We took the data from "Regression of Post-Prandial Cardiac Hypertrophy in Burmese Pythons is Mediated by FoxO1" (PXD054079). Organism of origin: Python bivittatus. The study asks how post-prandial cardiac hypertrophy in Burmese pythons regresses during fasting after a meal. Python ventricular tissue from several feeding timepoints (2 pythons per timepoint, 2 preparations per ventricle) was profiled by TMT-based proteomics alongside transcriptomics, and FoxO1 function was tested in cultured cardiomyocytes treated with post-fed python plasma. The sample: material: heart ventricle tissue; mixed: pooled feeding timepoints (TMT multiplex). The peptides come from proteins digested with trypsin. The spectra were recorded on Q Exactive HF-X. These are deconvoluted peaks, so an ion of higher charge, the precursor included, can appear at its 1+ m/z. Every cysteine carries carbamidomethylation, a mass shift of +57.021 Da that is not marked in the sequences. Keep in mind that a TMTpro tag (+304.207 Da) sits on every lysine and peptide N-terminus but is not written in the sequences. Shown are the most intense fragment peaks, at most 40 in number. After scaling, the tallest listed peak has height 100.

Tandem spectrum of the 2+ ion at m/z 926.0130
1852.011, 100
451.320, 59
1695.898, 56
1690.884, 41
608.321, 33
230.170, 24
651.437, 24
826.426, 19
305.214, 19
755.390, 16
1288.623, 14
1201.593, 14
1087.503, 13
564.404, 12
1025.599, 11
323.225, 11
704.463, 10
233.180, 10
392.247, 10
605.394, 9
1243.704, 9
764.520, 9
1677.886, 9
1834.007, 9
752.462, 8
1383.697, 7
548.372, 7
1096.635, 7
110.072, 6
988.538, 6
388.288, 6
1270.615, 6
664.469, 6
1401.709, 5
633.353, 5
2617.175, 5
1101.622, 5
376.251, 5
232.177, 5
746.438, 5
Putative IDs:
  STDFATCLSIK (prob. 99%)
Modified residues: only the fixed ones
Elemental formula: C69[13C]14H137N15[15N]4O25S
Bonds covered: 8 of 10
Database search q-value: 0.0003
Source protein: Titin (TTN, A0A9F5I8Y1)
Residues: 21888-21898
Annotation:
305.21 → cleaved tag
392.25 → b(1)
451.32 → y(1)
564.40 → y(2)
608.32 → b(3)
651.44 → y(3)
755.39 → b(4)
764.52 → y(4)
826.43 → b(5)
1025.60 → y(6)
1087.50 → b(7)
1096.64 → y(7)
1243.70 → y(8)